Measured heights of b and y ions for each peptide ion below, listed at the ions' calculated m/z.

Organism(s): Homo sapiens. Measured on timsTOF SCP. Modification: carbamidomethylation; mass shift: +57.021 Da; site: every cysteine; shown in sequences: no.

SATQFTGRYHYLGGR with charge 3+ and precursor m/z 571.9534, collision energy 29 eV
260.124 62 b3
388.183 92 b4
402.246 73 y4
539.781 79 y9(2+)
565.309 45 y5
590.305 78 y10(2+)
636.299 69 b6
663.839 100 y11(2+)
693.320 44 b7
702.368 54 y6
727.868 82 y12(2+)
778.392 52 y13(2+)

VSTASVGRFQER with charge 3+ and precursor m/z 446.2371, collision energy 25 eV
359.193 25 b4
368.198 20 y5(2+)
396.709 21 y6(2+)
432.220 5 y3
446.243 20 y7(2+)
489.759 31 y8(2+)
517.275 4 b10(2+)
525.278 14 y9(2+)
575.802 35 y10(2+)
579.289 18 y4
602.314 20 b7
619.318 100 y11(2+)
792.411 10 y6

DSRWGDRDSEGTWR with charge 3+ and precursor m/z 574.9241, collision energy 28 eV
359.167 65 b3
425.688 89 y7(2+)
437.202 100 b7(2+)
494.715 66 b8(2+)
503.739 92 y8(2+)
519.267 96 y4
538.231 42 b9(2+)
545.247 85 b4
589.763 61 y10(2+)
602.268 60 b5
602.753 76 b10(2+)
631.263 41 b11(2+)
648.310 60 y5
681.787 56 b12(2+)
682.803 88 y11(2+)
717.295 91 b6
735.342 64 y6

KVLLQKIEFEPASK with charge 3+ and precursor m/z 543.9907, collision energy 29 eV
234.145 41 y2
305.182 81 y3
402.235 78 y4
454.339 62 b4
524.787 63 y9(2+)
531.277 51 y5
582.397 57 b5
588.817 59 y10(2+)
645.359 85 y11(2+)
663.395 66 b11(2+)
678.346 60 y6
701.901 94 y12(2+)
710.492 42 b6
751.435 43 y13(2+)
807.388 100 y7
920.472 21 y8
1048.567 64 y9

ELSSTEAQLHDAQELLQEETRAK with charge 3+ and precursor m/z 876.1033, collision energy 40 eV
243.134 72 b2
330.166 58 b3
417.198 49 b4
431.225 43 y7(2+)
475.299 42 y4
518.246 44 b5
544.309 63 y9(2+)
604.341 17 y5
641.799 44 b12(2+)
647.288 45 b6
718.325 42 b7
733.384 100 y6
765.892 34 y13(2+)
826.892 41 b15(2+)
834.421 47 y14(2+)
846.384 31 b8
861.442 20 y7
890.963 22 y15(2+)
954.992 39 y16(2+)
959.468 23 b9
974.527 14 y8
990.511 44 y17(2+)
1055.032 30 y18(2+)
1105.556 37 y19(2+)
1149.072 23 y20(2+)
1192.588 56 y21(2+)
1240.599 35 b22(2+)

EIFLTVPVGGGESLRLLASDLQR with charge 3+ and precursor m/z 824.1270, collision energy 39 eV
243.134 34 b2
345.182 50 y6(2+)
390.202 51 b3
416.262 5 y3
503.286 41 b4
604.334 41 b5
703.403 43 b6
884.489 100 y17(2+)
915.526 22 y8
934.023 38 y18(2+)
984.547 53 y19(2+)

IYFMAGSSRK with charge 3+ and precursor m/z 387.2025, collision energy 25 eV
277.155 17 b2
368.692 37 y7(2+)
390.246 18 y3
424.223 10 b3
442.226 36 y8(2+)
477.278 16 y4
523.758 14 y9(2+)
534.299 63 y5
605.337 100 y6
736.377 46 y7
883.445 11 y8

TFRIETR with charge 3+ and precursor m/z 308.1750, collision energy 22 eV
276.167 61 y2
324.179 42 b5(2+)
337.701 59 y5(2+)
405.209 49 y3
405.224 59 b3
411.235 100 y6(2+)
518.293 65 y4
518.309 34 b4
647.351 16 b5

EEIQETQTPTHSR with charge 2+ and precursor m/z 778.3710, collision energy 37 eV
259.092 73 b2
262.151 37 y2
372.177 42 b3
399.210 47 y3
500.235 100 b4
500.258 30 y4
597.310 60 y5
629.278 47 b5
698.358 48 y6
730.325 67 b6
826.417 49 y7
858.384 25 b7
927.464 39 y8
959.432 40 b8
1056.484 36 b9
1056.507 34 y9
1184.565 28 y10

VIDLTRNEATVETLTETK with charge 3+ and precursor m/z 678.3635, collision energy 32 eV
328.187 38 b3
346.695 41 y6(2+)
377.203 40 y3
478.251 38 y4
506.775 51 b9(2+)
557.299 100 b10(2+)
591.335 49 y5
606.833 63 b11(2+)
692.383 41 y6
821.425 35 y7
828.944 17 b15(2+)
853.452 35 y15(2+)
893.465 64 b16(2+)
910.965 57 y16(2+)
920.494 15 y8
941.505 34 b8
967.508 40 y17(2+)
1012.542 39 b9
1113.590 23 b10

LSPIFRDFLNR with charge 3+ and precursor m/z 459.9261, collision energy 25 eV
402.246 46 y3
484.259 69 y7(2+)
540.801 80 y8(2+)
549.314 50 y4
589.327 100 y9(2+)
632.844 85 y10(2+)

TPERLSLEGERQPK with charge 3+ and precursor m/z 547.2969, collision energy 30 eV
299.171 44 b5(2+)
329.188 100 y5(2+)
357.698 30 y6(2+)
372.224 23 y3
422.220 36 y7(2+)
463.751 41 b8(2+)
478.762 31 y8(2+)
492.261 32 b9(2+)
528.325 30 y4
657.368 20 y5
684.367 17 b6
698.863 34 b12(2+)
714.389 26 y6
721.392 19 y12(2+)
769.918 44 y13(2+)
797.452 24 b7
843.432 22 y7
926.494 21 b8